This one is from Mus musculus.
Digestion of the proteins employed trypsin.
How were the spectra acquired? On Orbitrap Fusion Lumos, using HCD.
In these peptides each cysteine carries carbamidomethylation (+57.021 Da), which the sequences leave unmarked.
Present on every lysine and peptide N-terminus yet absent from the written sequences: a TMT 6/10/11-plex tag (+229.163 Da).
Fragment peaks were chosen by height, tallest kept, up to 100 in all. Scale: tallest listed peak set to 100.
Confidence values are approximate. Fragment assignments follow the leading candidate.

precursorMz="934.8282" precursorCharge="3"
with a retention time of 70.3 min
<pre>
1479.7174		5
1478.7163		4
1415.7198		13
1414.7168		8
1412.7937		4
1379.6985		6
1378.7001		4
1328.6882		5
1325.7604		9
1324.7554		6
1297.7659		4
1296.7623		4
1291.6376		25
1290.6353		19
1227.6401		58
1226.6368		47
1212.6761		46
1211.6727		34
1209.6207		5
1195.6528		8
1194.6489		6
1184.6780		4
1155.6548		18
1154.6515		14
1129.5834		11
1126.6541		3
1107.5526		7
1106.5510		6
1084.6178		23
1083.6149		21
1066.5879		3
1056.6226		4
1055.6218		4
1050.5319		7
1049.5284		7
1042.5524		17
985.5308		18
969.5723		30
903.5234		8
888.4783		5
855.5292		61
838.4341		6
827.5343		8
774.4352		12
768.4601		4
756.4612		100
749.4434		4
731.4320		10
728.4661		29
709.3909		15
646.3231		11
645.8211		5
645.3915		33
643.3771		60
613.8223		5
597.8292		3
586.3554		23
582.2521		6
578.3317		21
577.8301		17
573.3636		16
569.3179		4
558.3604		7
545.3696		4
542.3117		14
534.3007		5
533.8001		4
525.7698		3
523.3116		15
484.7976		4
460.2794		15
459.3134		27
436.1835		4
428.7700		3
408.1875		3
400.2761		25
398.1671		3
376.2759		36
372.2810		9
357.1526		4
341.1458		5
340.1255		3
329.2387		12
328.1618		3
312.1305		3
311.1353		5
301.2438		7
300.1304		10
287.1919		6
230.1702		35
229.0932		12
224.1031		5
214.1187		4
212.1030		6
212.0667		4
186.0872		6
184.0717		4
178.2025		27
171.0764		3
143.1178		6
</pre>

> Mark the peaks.
ion	m/z
y1 +K	376.28
y2 +M(ox)	523.31
y3 +W	709.39
y4 +E	838.43
y6 +PN	1049.53
y7 +G	1106.55
y9 +PS	1290.64
y9 2+	645.82
y11 +ST	1478.72
b1 +G	287.19
b2 +L	400.28
b3 +W	586.36
b4 +G	643.38
b5 +L	756.46
b6 +V	855.53
b7 +N	969.57
b8 +N	1083.61
b9 +A	1154.65
b10 +G	1211.67
b11 +I	1324.76
y2-CH4SO	459.31
y3-CH4SO	645.39
y4-CH4SO	774.44
y5-CH4SO	888.48
y6-CH4SO	985.53
y7-CH4SO	1042.55
y8-CH4SO	1129.58
y9-CH4SO	1226.64
y9-CH4SO 2+	613.82
y11-CH4SO	1414.72
b8-NH3	1066.59
b10-NH3	1194.65
a2	372.28
a3	558.36
a5	728.47
a6	827.53
a8	1055.62
a9	1126.65
a11	1296.76
NNA internal	300.13
VNN internal	328.16
PNE internal	341.15
NNAG internal	357.15
GPNE internal	398.17
PSGPNE internal	582.25
tag ion	230.17
y6 13C	1050.53
a8 13C	1056.62
b8 13C	1084.62
y7 13C	1107.55
b9 13C	1155.65
b10-NH3 13C	1195.65
b10 13C	1212.68
y9-CH4SO 13C	1227.64
y9 13C	1291.64
a11 13C	1297.77
b11 13C	1325.76
y11-CH4SO 13C	1415.72
y11 13C	1479.72

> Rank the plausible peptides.
GLWGLVNNAGISTPSGPNEWM(ox)K
Conf.: 0.99

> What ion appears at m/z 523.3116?
The ion at m/z 523.3116 is y2, corresponding to the last 2 residues (MK), charge 1+.

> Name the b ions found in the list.
b1, b2, b3, b4, b5, b6, b7, b8, b9, b10 and b11.

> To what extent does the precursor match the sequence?
The calculated m/z equals 934.8265; accordingly, the error equals +1.8 ppm.